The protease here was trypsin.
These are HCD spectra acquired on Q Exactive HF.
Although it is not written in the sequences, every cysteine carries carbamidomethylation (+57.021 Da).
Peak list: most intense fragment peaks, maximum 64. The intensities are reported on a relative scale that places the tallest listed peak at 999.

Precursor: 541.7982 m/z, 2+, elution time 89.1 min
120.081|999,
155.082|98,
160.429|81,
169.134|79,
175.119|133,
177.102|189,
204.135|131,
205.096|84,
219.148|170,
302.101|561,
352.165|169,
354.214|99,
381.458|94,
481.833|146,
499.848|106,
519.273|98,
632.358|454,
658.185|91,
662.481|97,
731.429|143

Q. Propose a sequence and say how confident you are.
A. GFFVISEVGK
Reliability: very strong, 99%

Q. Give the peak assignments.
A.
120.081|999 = F immonium,
155.082|98 = ?,
160.429|81 = ?,
169.134|79 = ?,
175.119|133 = ?,
177.102|189 = a2,
204.135|131 = y2,
205.096|84 = b2,
219.148|170 = ?,
302.101|561 = ?,
352.165|169 = b3,
354.214|99 = ?,
381.458|94 = ?,
481.833|146 = ?,
499.848|106 = ?,
519.273|98 = y5,
632.358|454 = y6,
658.185|91 = ?,
662.481|97 = ?,
731.429|143 = y7

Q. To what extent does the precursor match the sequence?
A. The mass error is +1.0 ppm, as the calculated m/z is 541.7977.

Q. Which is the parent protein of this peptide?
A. Phosphosulfolactate synthase (BSQ49_02940, A0A3S6QSH7, Liquorilactobacillus hordei), residues 133 to 142.

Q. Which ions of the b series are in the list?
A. b2 and b3.

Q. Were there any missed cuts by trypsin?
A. There are none.